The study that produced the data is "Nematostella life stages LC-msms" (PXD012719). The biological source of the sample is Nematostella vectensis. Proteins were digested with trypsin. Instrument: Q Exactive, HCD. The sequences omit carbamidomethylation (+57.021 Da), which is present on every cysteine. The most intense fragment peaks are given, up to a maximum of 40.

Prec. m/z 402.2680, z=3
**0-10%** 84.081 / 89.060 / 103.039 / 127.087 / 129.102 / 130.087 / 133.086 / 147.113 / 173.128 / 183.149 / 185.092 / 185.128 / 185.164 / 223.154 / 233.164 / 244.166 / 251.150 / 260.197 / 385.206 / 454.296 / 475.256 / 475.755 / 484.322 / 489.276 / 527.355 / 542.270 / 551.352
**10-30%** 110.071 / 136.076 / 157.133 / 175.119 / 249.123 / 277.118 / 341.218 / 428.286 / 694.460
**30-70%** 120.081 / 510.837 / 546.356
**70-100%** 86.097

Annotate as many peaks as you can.
  175.12 y1
  484.32 y4
  694.46 y6
  454.30 y8²⁺
  510.84 y9²⁺
  546.36 y10²⁺
  185.13 b2
  157.13 a2
  86.10 Imm-L/I

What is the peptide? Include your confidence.
LALGRPLPVLR (prob. 99%)

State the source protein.
Multifunctional protein CAD (NEMVEDRAFT_v1g189113, A7SF31), residues 710 to 720.

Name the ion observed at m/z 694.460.
It is y6 at m/z 694.460: the last 6 residues (PLPVLR), charge 1+.

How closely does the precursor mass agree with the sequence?
Error +0.5 ppm vs. calculated m/z 402.2678.

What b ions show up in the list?
b2.